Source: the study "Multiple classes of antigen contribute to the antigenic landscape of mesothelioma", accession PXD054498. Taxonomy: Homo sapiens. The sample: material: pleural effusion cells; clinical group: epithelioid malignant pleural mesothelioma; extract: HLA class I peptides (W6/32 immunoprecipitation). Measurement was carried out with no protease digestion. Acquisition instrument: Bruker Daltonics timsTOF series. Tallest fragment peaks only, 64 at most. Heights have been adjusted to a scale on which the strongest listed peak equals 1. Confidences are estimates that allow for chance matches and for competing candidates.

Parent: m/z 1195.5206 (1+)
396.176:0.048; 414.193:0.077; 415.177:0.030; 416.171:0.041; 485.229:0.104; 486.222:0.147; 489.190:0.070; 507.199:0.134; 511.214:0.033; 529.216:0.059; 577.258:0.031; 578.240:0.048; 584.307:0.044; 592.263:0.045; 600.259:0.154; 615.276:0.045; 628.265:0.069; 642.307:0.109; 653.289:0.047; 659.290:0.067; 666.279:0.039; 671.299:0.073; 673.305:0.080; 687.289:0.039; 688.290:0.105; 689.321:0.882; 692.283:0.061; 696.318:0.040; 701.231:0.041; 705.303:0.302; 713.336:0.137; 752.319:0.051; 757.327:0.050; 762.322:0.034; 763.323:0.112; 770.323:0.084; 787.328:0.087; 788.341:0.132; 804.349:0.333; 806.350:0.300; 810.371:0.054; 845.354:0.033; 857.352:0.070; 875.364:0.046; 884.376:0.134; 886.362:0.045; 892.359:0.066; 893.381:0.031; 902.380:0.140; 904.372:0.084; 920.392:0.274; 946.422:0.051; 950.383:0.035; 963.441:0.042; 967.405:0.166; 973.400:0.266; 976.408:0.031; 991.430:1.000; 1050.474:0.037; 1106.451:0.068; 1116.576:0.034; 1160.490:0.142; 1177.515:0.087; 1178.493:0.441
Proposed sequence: EVYDPTTNAW (confidence 99%)
PTMs: none
Formula: C54H74N12O19
Precursor mass error: -5.0 ppm
Intensity explained: 60%
Bonds covered: 8 of 9
Source protein: Kelch-like protein 2 (KLHL2, O95198)
Protein positions: 514-523
Protein's organism: Homo sapiens
Order taken from the database: E1-V2
Labelled peaks: internal-PTTN 414.19 | internal-DPTT 415.18 | internal-PTTNA 485.23 | b4 507.20 | y5 592.26 | b6-H2O 687.29 | y6 689.32 | b6 705.30 | y7-NH3 787.33 | b7-H2O 788.34 | y7 804.35 | b7 806.35 | b8-H2O 902.38 | b8 920.39 | y8-NH3 950.38 | a9 963.44 | y8 967.41 | b9 991.43 | precursor-H2O 1177.52 | precursor-NH3 1178.49